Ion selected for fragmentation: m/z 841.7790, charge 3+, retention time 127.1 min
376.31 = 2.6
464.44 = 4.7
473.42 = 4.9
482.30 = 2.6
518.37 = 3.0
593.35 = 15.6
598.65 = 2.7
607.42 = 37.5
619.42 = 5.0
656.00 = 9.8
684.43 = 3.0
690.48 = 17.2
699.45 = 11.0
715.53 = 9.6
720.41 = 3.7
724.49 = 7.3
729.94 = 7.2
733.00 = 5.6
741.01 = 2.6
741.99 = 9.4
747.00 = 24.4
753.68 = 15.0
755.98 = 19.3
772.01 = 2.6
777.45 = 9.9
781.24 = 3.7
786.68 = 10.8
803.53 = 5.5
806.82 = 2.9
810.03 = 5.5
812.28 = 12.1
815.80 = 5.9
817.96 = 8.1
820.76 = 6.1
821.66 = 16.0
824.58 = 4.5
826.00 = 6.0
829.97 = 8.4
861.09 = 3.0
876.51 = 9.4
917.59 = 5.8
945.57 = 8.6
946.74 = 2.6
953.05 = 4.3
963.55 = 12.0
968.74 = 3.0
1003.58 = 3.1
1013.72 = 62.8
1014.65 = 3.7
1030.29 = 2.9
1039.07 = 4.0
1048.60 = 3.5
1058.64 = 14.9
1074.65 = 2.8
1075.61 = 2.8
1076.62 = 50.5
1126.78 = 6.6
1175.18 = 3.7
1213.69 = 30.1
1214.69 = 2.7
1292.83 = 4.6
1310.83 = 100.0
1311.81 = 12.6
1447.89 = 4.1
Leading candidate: (tmt)-DC(cam)TNGVSLHPSLPLLATASGQR
Match confidence: 99%
PTMs: a TMT 6/10/11-plex tag on the N-terminus and carbamidomethylation on C2
Calculated mass: 2522.3114 Da
Intensity explained: 75%
Bond coverage: 14 of 21
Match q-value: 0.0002
Source protein: Telomerase Cajal body protein 1 (WRAP53, Q9BUR4)
Position in protein: 462-483
Annotation:
376.31 = 2.6 "?"
464.44 = 4.7 "?"
473.42 = 4.9 "?"
482.30 = 2.6 "?"
518.37 = 3.0 "y5"
593.35 = 15.6 "?"
598.65 = 2.7 "?"
607.42 = 37.5 "y12 2+ or b9 2+"
619.42 = 5.0 "y6"
656.00 = 9.8 "y13 2+ or b10 2+"
684.43 = 3.0 "?"
690.48 = 17.2 "y7"
699.45 = 11.0 "b11 2+"
715.53 = 9.6 "y14-H2O 2+"
720.41 = 3.7 "b4"
724.49 = 7.3 "y14 2+"
729.94 = 7.2 "?"
733.00 = 5.6 "?"
741.01 = 2.6 "?"
741.99 = 9.4 "?"
747.00 = 24.4 "b12-H2O 2+"
753.68 = 15.0 "?"
755.98 = 19.3 "b12 2+"
772.01 = 2.6 "y15-H2O 2+"
777.45 = 9.9 "b5"
781.24 = 3.7 "y15 2+"
786.68 = 10.8 "?"
803.53 = 5.5 "y8"
806.82 = 2.9 "?"
810.03 = 5.5 "?"
812.28 = 12.1 "?"
815.80 = 5.9 "?"
817.96 = 8.1 "?"
820.76 = 6.1 "?"
821.66 = 16.0 "?"
824.58 = 4.5 "y16 2+"
826.00 = 6.0 "?"
829.97 = 8.4 "?"
861.09 = 3.0 "b14 2+"
876.51 = 9.4 "b6"
917.59 = 5.8 "b15 2+"
945.57 = 8.6 "b7-H2O"
946.74 = 2.6 "b7-H2O isotope"
953.05 = 4.3 "b16 2+"
963.55 = 12.0 "b7"
968.74 = 3.0 "?"
1003.58 = 3.1 "b17 2+"
1013.72 = 62.8 "y10"
1014.65 = 3.7 "y10 isotope"
1030.29 = 2.9 "?"
1039.07 = 4.0 "b18 2+"
1048.60 = 3.5 "a8"
1058.64 = 14.9 "b8-H2O"
1074.65 = 2.8 "?"
1075.61 = 2.8 "?"
1076.62 = 50.5 "b8"
1126.78 = 6.6 "y11"
1175.18 = 3.7 "b21 2+"
1213.69 = 30.1 "b9 or y12"
1214.69 = 2.7 "?"
1292.83 = 4.6 "?"
1310.83 = 100.0 "y13"
1311.81 = 12.6 "y13 isotope"
1447.89 = 4.1 "y14"

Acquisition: Derived from Homo sapiens. The sample: run type: fraction series; strain: Jurkat; material: cells; health: T-cell acute lymphoblastic leukemia cell line; time: 4 hours; tmt channels: vehicle (DMSO) x3, ALV1 1 µM, ALV2 1 µM; fraction: 16. Protein cleavage by trypsin. Run on Orbitrap Fusion Lumos, fragmented with CID. Low-resolution MS/MS; allow 0.5 m/z on fragment masses.